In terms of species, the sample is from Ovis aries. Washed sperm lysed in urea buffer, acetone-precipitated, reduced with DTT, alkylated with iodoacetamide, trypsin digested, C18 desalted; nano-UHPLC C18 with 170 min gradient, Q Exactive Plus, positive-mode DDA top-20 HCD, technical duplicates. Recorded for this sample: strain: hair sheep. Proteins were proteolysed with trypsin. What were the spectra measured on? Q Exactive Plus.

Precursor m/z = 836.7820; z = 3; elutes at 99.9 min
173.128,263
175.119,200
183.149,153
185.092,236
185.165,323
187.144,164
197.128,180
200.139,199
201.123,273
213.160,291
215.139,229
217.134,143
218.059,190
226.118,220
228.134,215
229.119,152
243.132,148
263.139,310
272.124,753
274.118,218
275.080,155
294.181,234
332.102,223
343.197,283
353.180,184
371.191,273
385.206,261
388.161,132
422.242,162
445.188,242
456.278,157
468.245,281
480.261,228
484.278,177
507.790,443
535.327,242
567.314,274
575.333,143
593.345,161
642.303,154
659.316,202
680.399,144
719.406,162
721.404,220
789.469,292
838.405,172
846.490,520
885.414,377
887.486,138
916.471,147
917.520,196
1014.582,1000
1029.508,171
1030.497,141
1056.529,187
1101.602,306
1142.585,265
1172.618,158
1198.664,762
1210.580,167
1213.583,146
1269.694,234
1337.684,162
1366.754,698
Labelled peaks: y2 294.181, y3 480.261, y4 593.345, y6 789.469, y7 846.490, y8 917.520, y9 1014.582, y9(2+) 507.790, y10 1101.602, y11 1198.664, y12 1269.694, y13 1366.754, b3 272.124, b4 371.191, b5 484.278, b10 1029.508, b11 1142.585, y4-H2O 575.333, b4-H2O 353.180, b6-H2O 567.314, b7-H2O 680.399, a4 343.197, internal PS 185.092, internal VI-CO 185.165, internal IT-CO 187.144, internal PV 197.128, internal NI-CO 200.139, internal VI 213.160, internal IT 215.139, internal GC[+57.0215] 218.059, internal PAG 226.118, internal NI 228.134, internal C[+57.0215]N 275.080, internal GC[+57.0215]N 332.102, internal GDVI 385.206, internal PAGPV 422.242, internal LGC[+57.0215]N 445.188, internal PAGPVL 535.327
Matches: {"VGDVITLGC[+57.0215]NIPAPSPAGPVLWFK": "99%"}
Modifications: carbamidomethylation on C9; Cleavages seen: 15 of 23; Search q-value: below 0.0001; Organism: Ovis aries